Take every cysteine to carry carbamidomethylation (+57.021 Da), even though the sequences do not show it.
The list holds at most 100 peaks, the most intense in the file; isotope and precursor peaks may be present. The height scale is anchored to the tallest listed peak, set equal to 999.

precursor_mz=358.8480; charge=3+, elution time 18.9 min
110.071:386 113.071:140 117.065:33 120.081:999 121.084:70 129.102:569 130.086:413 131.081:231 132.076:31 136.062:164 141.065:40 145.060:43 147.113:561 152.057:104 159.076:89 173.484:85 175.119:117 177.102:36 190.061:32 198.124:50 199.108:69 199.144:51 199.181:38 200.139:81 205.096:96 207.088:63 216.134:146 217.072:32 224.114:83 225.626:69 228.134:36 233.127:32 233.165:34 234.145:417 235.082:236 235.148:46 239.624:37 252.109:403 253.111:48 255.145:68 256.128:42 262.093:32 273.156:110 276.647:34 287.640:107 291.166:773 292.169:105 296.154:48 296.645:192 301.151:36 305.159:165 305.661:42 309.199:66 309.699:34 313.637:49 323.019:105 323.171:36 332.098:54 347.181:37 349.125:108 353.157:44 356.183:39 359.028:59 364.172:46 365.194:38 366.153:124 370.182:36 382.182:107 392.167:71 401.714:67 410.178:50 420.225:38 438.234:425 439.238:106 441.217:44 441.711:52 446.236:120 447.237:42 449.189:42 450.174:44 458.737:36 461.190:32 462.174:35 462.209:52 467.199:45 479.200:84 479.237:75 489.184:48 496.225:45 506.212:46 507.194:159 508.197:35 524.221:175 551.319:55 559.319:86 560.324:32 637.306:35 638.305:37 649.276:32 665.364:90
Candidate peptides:
- GTNHNLFGSK (confidence 0.99)
Molecular formula: C46H71N15O15 | Matched intensity: 68% | Source protein: Aconitate hydratase (acnA, T0CW23) | Observed mass: 1073.522 Da
Fragment annotation: Imm-H at 110.071, internal GS-CO at 117.065, Imm-F at 120.081, Imm-F isotope at 121.084, y1-H2O at 129.102, y1-NH3 at 130.086, a2 at 131.081, b2-H2O at 141.065, internal GS at 145.060, y1 at 147.113, b2 at 159.076, internal FG-CO at 177.102, internal NL-CO at 200.139, internal FG at 205.096, y2-H2O at 216.134, internal NH-CO at 224.114, internal NL at 228.134, y2 at 234.145, y2 isotope at 235.148, internal NH at 252.109, internal NH isotope at 253.111, y3-H2O at 273.156, y3 at 291.166, y3 isotope at 292.169, internal TNH at 353.157, internal HNL at 365.194, internal NHN at 366.153, a4 at 382.182, b4-H2O at 392.167, y7 2+ at 401.714, b4 at 410.178, y4-H2O at 420.225, y4 at 438.234, y4 isotope at 439.238, y8 2+ at 458.737, internal TNHN at 467.199, internal NHNL at 479.237, a5 at 496.225, b5-H2O at 506.212, b5-NH3 at 507.194, b5-NH3 isotope at 508.197, b5 at 524.221, y5 at 551.319, b6 at 637.306, y6 at 665.364

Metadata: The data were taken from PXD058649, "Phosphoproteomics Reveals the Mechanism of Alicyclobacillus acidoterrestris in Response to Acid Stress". The sample under study is from Alicyclobacillus acidoterrestris. The study asks how the juice-spoilage bacterium Alicyclobacillus acidoterrestris responds to acid stress at the level of protein phosphorylation. Log-phase cells were moved into medium at pH 2.0, 2.5, 3.0 or 4.0 (control) for 20 or 60 minutes and analysed by quantitative phosphoproteomics. Sample conditions: material: cells; medium: AAM medium. The proteins had been digested by trypsin. Spectra from Q Exactive HF, fragmentation method HCD.